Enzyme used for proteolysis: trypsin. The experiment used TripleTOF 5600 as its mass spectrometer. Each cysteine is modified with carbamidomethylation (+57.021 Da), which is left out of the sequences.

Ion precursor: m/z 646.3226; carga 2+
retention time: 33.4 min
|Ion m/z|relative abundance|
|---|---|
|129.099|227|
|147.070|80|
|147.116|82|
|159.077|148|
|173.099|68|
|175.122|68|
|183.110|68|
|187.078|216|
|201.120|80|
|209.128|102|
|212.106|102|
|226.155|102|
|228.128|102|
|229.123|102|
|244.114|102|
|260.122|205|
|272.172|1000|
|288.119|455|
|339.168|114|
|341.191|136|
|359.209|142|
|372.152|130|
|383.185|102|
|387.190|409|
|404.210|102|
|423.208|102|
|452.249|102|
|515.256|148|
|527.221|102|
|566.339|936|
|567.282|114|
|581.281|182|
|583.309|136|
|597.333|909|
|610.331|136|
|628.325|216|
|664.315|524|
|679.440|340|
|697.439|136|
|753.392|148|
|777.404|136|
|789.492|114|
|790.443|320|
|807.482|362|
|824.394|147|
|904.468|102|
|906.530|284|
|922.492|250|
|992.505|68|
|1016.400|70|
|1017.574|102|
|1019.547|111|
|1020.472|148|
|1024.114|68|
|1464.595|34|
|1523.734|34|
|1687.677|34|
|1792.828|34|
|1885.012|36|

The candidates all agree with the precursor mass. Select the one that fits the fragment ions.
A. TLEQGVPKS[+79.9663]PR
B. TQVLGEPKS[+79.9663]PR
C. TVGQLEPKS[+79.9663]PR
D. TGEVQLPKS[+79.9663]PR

D fits best. A count of matched b and y ions gives 5 for A, 5 for B, 6 for C and 11 for D.

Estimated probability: 99%
Fragment ions:
159.08  b2
175.12  y1
226.16  internal PK
260.12  a3
272.17  y2
288.12  b3
341.19  y3-H3PO4
387.19  b4
515.26  b5
566.34  y5-H3PO4
567.28  y9 2+
597.33  precursor-H3PO4 2+
610.33  b6-H2O
628.33  b6
664.32  y5
777.40  y6
807.48  y7-H3PO4
922.49  b9-H3PO4
1019.55  b10-H3PO4
1020.47  b9